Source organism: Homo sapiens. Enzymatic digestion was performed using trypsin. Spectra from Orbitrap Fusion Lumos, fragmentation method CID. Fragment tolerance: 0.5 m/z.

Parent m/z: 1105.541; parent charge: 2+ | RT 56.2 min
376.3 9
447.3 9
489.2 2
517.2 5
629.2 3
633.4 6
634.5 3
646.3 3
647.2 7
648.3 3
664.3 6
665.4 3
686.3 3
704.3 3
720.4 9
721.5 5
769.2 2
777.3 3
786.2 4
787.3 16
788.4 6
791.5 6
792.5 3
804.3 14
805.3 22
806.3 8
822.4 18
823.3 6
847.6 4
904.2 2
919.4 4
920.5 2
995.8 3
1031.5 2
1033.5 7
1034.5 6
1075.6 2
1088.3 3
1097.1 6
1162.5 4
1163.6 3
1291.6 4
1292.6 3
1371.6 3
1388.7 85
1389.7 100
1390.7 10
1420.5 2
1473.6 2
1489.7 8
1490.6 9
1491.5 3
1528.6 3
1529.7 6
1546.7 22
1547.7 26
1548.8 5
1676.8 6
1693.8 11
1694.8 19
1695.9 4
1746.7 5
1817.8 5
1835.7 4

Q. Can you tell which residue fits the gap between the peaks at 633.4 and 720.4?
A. Gap: 87.0 | Match: serine (S) | Residue mass: 87.0

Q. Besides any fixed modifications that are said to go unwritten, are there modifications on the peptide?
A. Modified: yes (a TMT 6/10/11-plex tag on K18).

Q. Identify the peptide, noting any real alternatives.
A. MASNIFGTPEENQASWAK[+229.1629] - near certain

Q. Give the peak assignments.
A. 376.3 y1; 447.3 y2; 633.4 y3; 720.4 y4; 791.5 y5; 1033.5 y7; 1162.5 y8; 1388.7 y10; 1489.7 y11; 1546.7 y12; 1693.8 y13; 847.6 y13++; 904.2 y14++; 517.2 b5; 664.3 b6; 822.4 b8; 1490.6 b14; 1371.6 y10-NH3; 1528.6 y12-H2O; 1529.7 y12-NH3; 1676.8 y13-NH3; 647.2 b6-NH3; 704.3 b7-NH3; 804.3 b8-H2O; 805.3 b8-NH3; 1473.6 b14-NH3; 1746.7 b16-NH3; 1817.8 b17-NH3; 489.2 a5; 634.5 y3 iso1; 648.3 b6-NH3 iso1; 665.4 b6 iso1; 721.5 y4 iso1; 792.5 y5 iso1; 806.3 b8-NH3 iso1; 823.3 b8 iso1; 1163.6 y8 iso1; 1491.5 b14 iso1; 1547.7 y12 iso1

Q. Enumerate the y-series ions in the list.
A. y1, y2, y3, y4, y5, y7, y8, y10, y11, y12, y13 and y14.

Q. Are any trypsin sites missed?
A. No missed cleavages.

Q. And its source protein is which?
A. Jupiter microtubule associated homolog 1 (JPT1, Q9UK76), residues 47 to 64.